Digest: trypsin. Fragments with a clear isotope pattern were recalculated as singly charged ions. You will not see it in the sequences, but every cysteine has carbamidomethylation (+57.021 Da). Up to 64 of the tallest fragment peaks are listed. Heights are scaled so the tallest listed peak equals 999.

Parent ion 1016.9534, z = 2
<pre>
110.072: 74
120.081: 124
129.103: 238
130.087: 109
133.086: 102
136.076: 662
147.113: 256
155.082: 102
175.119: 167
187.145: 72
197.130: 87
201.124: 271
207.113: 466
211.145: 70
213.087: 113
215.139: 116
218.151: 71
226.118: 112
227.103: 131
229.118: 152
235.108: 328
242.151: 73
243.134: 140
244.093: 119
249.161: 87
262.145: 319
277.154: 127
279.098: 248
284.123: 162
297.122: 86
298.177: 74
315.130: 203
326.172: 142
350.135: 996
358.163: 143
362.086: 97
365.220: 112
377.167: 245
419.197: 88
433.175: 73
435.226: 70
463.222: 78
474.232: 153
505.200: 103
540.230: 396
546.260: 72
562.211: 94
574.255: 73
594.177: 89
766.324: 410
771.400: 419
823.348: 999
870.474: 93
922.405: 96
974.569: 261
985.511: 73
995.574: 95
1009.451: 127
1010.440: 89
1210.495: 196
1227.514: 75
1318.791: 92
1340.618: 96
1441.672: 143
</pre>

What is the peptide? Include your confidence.
1) AYDLETLW[+31.9898]SVGPEYDDK, probability 90%

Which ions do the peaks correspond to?
129.103	y1-H2O
130.087	y1-NH3
136.076	immonium Y
147.113	y1
155.082	internal GP
187.145	internal TL-CO
197.130	internal TL-H2O
201.124	internal DL-CO
207.113	a2
215.139	internal TL
227.103	internal PE
229.118	internal DL
235.108	b2
243.134	internal LE
279.098	internal YD
284.123	internal GPE
350.135	b3
358.163	internal DLE
377.167	y3
435.226	a4
463.222	b4
540.230	y4
574.255	b5-H2O
766.324	y6
823.348	y7
922.405	y8
1009.451	y9
1210.495	y10-NH3
1227.514	y10
1340.618	y11

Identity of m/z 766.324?
That's y6 at m/z 766.324, in other words the last 6 residues (PEYDDK), charge 1+.

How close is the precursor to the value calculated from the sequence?
A theoretical m/z of 1016.9547 puts the error at -1.3 ppm.